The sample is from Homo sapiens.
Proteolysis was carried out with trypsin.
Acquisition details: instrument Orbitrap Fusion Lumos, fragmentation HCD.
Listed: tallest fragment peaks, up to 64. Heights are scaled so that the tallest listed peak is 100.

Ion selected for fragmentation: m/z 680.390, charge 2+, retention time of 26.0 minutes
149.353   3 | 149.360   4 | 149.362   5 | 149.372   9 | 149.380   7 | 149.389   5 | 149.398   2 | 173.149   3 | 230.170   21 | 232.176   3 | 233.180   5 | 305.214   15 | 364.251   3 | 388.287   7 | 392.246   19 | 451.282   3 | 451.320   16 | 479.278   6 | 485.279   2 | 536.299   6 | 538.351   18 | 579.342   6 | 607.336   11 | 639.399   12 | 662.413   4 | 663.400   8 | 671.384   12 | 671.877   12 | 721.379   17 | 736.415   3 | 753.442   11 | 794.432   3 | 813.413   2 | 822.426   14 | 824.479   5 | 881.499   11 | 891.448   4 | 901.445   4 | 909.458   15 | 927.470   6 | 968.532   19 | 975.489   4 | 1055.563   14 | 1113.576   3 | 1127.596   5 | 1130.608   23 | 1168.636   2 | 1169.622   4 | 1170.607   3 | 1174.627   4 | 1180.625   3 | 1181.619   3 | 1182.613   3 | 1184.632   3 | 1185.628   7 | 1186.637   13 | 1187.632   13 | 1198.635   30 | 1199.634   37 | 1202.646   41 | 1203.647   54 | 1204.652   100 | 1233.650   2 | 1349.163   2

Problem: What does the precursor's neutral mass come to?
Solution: By the relation M = (m/z − 1.00728) × 2, M is 1358.765 Da.

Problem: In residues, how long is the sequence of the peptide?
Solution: It has 8 residues.

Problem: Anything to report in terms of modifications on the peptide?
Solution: Yes. Modification entry: a TMTpro tag on the N-terminus and a TMTpro tag on K8.

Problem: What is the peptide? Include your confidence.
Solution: [+304.2071]-SSGANTSK[+304.2071], probability 0.99

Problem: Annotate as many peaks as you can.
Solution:
ion	m/z
y1	451.320
y2	538.351
y3	639.399
y4	753.442
y5	824.479
y6	881.499
y7	968.532
b1	392.246
b2	479.278
b3	536.299
b4	607.336
b5	721.379
b6	822.426
b7	909.458
y4-NH3	736.415
b7-H2O	891.448
a1	364.251
a2	451.282
a4	579.342
a6	794.432
p-H2O²⁺	671.384
p-NH3²⁺	671.877
tag ion	305.214

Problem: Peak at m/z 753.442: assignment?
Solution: m/z 753.442 represents y4, namely the last 4 residues (NTSK), charge 1+.

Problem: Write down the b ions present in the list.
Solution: b1, b2, b3, b4, b5, b6 and b7.

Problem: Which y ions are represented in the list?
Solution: y1, y2, y3, y4, y5, y6 and y7.

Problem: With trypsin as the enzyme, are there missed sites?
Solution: None.